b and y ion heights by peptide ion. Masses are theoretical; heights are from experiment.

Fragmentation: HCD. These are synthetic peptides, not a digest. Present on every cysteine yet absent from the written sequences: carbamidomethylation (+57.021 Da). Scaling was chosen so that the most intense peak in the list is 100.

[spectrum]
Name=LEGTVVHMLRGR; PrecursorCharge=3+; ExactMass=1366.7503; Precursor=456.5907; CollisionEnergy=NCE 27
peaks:
243.1339 9 = b2
385.2161 2 = y6^2+
434.7503 4 = y7^2+
484.2845 6 = y8^2+
534.8084 4 = y9^2+
563.3191 100 = y10^2+
627.8404 42 = y11^2+

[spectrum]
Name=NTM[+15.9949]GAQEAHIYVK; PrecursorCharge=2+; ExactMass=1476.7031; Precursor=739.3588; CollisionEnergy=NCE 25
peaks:
147.1128 31 = y1
216.0979 25 = b2
246.1812 25 = y2
363.1333 18 = b3
409.2445 51 = y3
420.1548 11 = b4
491.1919 15 = b5
522.3286 20 = y4
535.2402 4 = b10^2+
558.2958 2 = y10^2+
616.7719 11 = b11^2+
619.2504 7 = b6
631.8135 100 = y11^2+
659.3875 24 = y5
666.3061 9 = b12^2+
682.3373 52 = y12^2+
730.4246 19 = y6
748.2930 6 = b7
819.3301 5 = b8
859.4672 29 = y7
956.3890 17 = b9
987.5258 41 = y8
1058.5629 17 = y9
1069.4731 31 = b10
1115.5844 80 = y10
1232.5365 18 = b11
1262.6198 28 = y11
1331.6049 25 = b12

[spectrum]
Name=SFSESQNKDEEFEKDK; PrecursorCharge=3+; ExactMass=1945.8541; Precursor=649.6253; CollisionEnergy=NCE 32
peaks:
147.1128 4 = y1
235.1077 28 = b2
262.1397 12 = y2
322.1397 5 = b3
333.6765 1 = y5^2+
390.2347 9 = y3
519.2773 5 = y4
520.2325 1 = y8^2+
584.2800 2 = y9^2+
641.3015 4 = y10^2+
666.3457 9 = y5
705.3308 3 = y11^2+
748.8468 30 = y12^2+
795.3883 6 = y6
813.3681 12 = y13^2+
856.8841 100 = y14^2+
924.4309 5 = y7
930.4183 2 = y15^2+
1023.4378 1 = b9
1039.4579 8 = y8
1167.5529 3 = y9
1281.5957 4 = y10

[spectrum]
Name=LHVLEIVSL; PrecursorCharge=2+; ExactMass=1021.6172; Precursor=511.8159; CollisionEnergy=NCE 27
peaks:
110.0706 1 = imm. H
132.1019 30 = y1
219.1339 100 = y2
251.1503 10 = b2
318.2024 3 = y3
350.2187 17 = b3
353.2183 2 = b6^2+
402.7525 2 = b7^2+
446.2686 7 = b8^2+
463.3027 8 = b4
592.3453 42 = b5
705.4294 89 = b6
804.4978 45 = b7
891.5298 11 = b8

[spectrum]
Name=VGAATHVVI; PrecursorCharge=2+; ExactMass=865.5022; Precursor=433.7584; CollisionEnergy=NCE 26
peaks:
132.1019 25 = y1
157.0972 50 = b2
228.1343 14 = b3
231.1703 15 = y2
269.1426 8 = b6^2+
299.1714 2 = b4
318.6768 32 = b7^2+
355.7134 2 = y7^2+
368.2110 10 = b8^2+
467.2976 8 = y4
537.2780 68 = b6
568.3453 11 = y5
636.3464 84 = b7
639.3824 16 = y6
710.4196 31 = y7
735.4148 29 = b8
767.4410 100 = y8

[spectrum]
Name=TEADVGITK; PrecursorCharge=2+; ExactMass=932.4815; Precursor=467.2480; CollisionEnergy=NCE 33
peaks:
147.1128 8 = y1
231.0975 54 = b2
248.1605 43 = y2
302.1347 3 = b3
361.2445 7 = y3
417.1616 4 = b4
418.2660 32 = y4
517.3344 40 = y5
632.3614 24 = y6
703.3985 100 = y7
832.4411 17 = y8

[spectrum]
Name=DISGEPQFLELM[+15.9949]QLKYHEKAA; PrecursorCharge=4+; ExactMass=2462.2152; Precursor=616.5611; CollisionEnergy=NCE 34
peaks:
161.0921 11 = y2
229.1183 100 = b2
278.1479 1 = y5^2+
289.1870 42 = y3
316.1503 15 = b3
359.6796 3 = y6^2+
418.2296 16 = y4
423.7271 3 = y7^2+
449.9078 1 = y11^3+
480.2691 3 = y8^2+
502.2144 12 = b5
530.6167 3 = y13^3+
544.2984 4 = y9^2+
555.2885 15 = y5
579.6395 2 = y14^3+
617.8161 10 = y10^2+
622.3257 3 = y15^3+
654.6766 98 = y16^3+
674.3581 18 = y11^2+
718.3519 12 = y6
727.3257 4 = b7
738.8794 25 = y12^2+
795.4214 29 = y13^2+
846.4468 12 = y7
868.9556 40 = y14^2+
874.3941 3 = b8
932.9849 9 = y15^2+
959.5309 5 = y8
981.5113 38 = y16^2+
1087.5895 3 = y9

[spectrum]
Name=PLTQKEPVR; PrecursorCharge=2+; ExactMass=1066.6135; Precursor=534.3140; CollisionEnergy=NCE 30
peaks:
175.1190 15 = y1
211.1441 37 = b2
312.1918 16 = b3
314.6925 1 = y5^2+
371.2401 36 = y3
378.7218 3 = y6^2+
429.2456 55 = y7^2+
440.2504 7 = b4
485.7876 31 = y8^2+
500.2827 33 = y4
568.3453 7 = b5
628.3777 40 = y5
697.3879 7 = b6
756.4363 32 = y6
857.4839 100 = y7
893.5091 5 = b8
970.5680 15 = y8

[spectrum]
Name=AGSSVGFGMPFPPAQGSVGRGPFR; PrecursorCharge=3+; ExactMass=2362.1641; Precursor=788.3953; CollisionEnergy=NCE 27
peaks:
175.1190 2 = y1
216.0979 2 = b3
303.1299 2 = b4
402.1983 2 = b5
606.2882 2 = b7
614.8309 2 = y12^2+
663.3573 17 = y13^2+
736.8915 3 = y14^2+
785.4178 100 = y15^2+
794.3502 2 = b9
850.9381 10 = y16^2+
879.4489 51 = y17^2+
952.9830 18 = y18^2+
981.4938 61 = y19^2+
1031.0280 5 = y20^2+
1074.5441 1 = y21^2+

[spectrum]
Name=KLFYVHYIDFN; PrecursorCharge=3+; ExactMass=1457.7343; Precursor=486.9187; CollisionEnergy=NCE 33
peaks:
133.0608 100 = y1
242.1863 10 = b2
280.1292 3 = y2
389.2547 5 = b3
394.7263 36 = b6^2+
476.2580 26 = b7^2+
532.8000 8 = b8^2+
552.3181 3 = b4
590.3135 73 = b9^2+
651.3865 12 = b5
663.8477 1 = b10^2+
788.4454 24 = b6
951.5087 5 = b7
1179.6198 6 = b9

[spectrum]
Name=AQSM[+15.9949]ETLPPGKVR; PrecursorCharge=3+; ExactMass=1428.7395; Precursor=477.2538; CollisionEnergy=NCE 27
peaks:
175.1190 4 = y1
200.1030 30 = b2
278.6819 8 = y5^2+
327.2083 100 = y6^2+
383.7503 2 = y7^2+
434.2742 1 = y8^2+
459.3038 6 = y4
498.7955 5 = y9^2+
556.3566 56 = y5
563.2130 1 = b5
572.3132 9 = y10^2+
615.8292 89 = y11^2+
653.4093 98 = y6
664.2607 8 = b6
766.4934 7 = y7
777.3447 6 = b7
867.5411 5 = y8
996.5837 9 = y9

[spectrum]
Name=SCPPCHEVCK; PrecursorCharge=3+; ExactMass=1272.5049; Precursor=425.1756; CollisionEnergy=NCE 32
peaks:
147.1128 19 = y1
248.0699 38 = b2
307.1435 46 = y2
336.6603 5 = y5^2+
406.2119 13 = y3
416.6757 11 = y6^2+
465.2020 79 = y7^2+
513.7284 100 = y8^2+
535.2545 11 = y4
672.3134 24 = y5
832.3440 17 = y6
929.3968 37 = y7